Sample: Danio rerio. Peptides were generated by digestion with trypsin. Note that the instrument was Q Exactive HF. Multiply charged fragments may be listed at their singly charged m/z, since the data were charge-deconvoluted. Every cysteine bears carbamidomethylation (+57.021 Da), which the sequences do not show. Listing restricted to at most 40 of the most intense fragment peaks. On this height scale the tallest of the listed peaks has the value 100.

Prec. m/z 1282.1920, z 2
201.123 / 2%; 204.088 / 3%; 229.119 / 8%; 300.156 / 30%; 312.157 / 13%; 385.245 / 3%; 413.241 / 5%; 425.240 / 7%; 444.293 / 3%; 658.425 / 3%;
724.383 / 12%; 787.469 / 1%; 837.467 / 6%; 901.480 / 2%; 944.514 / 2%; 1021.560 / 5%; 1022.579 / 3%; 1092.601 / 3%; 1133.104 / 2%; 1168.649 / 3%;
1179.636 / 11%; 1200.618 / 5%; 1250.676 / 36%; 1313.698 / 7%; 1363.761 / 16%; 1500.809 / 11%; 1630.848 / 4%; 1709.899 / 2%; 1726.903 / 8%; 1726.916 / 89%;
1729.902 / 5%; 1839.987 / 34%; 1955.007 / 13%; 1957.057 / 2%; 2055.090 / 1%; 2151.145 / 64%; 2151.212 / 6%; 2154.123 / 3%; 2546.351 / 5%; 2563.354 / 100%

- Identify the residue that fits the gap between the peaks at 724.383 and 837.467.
  gap=113.084; residue=leucine or isoleucine (L/I); residue mass=113.084

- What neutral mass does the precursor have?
  Applying (m/z − 1.00728) × 2 yields 2562.369 Da.

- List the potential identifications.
  VEALPVDLPEHIASASFETLAVVR
How sure: 0.99
Alternative assignments: none found

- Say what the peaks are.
  201.123 [a2] | 229.119 [b2] | 300.156 [b3] | 312.157 [internal-PVD] | 385.245 [a4] | 413.241 [b4] | 425.240 [internal-LPVD] | 444.293 [y4] | 658.425 [y6] | 724.383 [b7] | 787.469 [y7] | 837.467 [b8] | 1021.560 [y9] | 1092.601 [y10] | 1179.636 [y11] | 1200.618 [b11] | 1250.676 [y12] | 1313.698 [b12] | 1363.761 [y13] | 1500.809 [y14] | 1709.899 [y16-NH3] | 1726.916 [y16] | 1839.987 [y17] | 1955.007 [y18] | 2151.145 [y20]